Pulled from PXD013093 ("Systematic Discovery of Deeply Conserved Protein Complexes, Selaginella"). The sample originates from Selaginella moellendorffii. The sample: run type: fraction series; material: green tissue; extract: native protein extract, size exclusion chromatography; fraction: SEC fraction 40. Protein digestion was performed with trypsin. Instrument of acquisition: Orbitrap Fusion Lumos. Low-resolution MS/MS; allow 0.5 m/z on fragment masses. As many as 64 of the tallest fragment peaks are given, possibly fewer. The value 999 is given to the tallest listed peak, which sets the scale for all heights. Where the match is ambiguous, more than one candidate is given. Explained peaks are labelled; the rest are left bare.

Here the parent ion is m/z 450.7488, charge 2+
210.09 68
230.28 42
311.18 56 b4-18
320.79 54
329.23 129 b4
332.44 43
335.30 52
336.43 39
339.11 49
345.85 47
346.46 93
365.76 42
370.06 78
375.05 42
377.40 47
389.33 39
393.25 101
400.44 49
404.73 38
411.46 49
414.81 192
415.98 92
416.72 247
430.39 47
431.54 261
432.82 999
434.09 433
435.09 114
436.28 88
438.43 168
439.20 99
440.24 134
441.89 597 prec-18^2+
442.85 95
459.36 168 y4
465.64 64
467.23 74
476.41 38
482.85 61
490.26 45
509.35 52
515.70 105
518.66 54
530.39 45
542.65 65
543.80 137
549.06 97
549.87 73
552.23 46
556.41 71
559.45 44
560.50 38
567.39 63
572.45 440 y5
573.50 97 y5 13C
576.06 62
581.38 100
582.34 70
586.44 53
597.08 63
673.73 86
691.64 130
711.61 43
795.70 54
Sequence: GDGVLINGR (confidence 90%)
Precursor mass error: +0.6 ppm
Matched intensity: 20%
Backbone bonds with an ion: 2 of 8
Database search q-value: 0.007